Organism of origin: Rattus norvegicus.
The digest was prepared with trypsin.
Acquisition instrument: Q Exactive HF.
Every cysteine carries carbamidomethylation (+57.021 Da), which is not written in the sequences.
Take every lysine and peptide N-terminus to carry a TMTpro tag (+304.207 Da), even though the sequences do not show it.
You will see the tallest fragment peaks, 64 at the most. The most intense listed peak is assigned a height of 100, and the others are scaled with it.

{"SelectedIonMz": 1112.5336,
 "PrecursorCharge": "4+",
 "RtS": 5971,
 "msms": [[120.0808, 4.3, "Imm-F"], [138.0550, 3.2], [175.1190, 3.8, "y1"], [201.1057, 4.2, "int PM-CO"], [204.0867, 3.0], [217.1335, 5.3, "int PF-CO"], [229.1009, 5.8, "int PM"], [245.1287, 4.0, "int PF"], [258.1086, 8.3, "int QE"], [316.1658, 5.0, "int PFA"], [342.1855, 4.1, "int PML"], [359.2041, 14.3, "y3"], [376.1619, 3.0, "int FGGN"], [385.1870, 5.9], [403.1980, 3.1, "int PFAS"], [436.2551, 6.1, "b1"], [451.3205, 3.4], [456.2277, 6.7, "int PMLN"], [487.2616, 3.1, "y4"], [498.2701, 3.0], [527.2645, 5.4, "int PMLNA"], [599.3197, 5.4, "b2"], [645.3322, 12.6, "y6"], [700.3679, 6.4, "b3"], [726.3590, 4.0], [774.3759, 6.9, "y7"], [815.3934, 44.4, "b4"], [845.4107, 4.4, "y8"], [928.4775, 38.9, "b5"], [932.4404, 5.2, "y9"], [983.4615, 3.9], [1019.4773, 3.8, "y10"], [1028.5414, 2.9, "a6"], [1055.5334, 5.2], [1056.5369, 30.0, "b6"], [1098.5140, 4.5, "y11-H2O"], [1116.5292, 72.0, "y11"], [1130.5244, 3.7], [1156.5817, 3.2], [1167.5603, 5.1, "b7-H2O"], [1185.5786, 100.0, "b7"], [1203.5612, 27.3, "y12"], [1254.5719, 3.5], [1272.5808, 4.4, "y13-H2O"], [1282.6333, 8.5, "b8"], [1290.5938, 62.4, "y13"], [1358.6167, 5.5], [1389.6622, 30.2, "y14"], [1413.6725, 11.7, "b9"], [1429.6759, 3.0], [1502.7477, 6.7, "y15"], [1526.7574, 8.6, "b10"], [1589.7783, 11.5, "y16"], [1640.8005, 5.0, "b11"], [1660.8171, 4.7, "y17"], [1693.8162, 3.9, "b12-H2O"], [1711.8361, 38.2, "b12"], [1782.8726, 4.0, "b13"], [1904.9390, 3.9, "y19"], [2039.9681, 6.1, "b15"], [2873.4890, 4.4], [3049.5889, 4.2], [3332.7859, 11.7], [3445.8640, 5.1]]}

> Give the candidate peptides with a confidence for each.
MYTDIQEPMLNAAQEQFGGNPFASLVSSPSSAEGTQPSR - 99%